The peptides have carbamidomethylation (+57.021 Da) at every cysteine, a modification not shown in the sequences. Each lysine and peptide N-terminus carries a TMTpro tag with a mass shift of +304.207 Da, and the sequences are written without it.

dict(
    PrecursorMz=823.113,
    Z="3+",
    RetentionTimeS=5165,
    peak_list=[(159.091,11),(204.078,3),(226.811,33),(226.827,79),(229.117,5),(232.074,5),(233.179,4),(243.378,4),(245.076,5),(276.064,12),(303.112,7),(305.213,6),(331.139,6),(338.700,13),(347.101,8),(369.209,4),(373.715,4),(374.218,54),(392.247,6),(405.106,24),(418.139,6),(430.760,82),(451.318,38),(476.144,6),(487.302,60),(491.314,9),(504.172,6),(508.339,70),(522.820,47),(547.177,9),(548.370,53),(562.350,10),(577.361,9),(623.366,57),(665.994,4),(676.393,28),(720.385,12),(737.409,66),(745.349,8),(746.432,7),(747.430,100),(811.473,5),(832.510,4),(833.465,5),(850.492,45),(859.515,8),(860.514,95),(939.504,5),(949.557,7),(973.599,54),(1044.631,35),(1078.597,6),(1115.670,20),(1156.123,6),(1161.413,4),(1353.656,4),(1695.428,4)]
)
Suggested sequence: SVANAIIAACDEVLNNGK
Posterior probability: 90%
Molecular formula: C93[13C]14H181N25[15N]4O34S | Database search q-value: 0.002 | Observed mass: 2466.317 Da
Fragment annotation: {"b5": 747.43, "b6": 860.51, "y2": 508.34, "b7": 973.60, "y1": 451.32, "b8": 1044.63, "b4": 676.39, "internal-CDE": 405.11, "b9": 1115.67, "b3": 562.35, "b2": 491.31, "internal-ACD": 347.10, "internal-AAC": 303.11, "internal-ACDE": 476.14, "tag ion": 305.21, "internal-CDEV": 504.17, "internal-AACD": 418.14, "b1": 392.25}

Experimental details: For digestion, trypsin was used. Instrument: Orbitrap Fusion Lumos.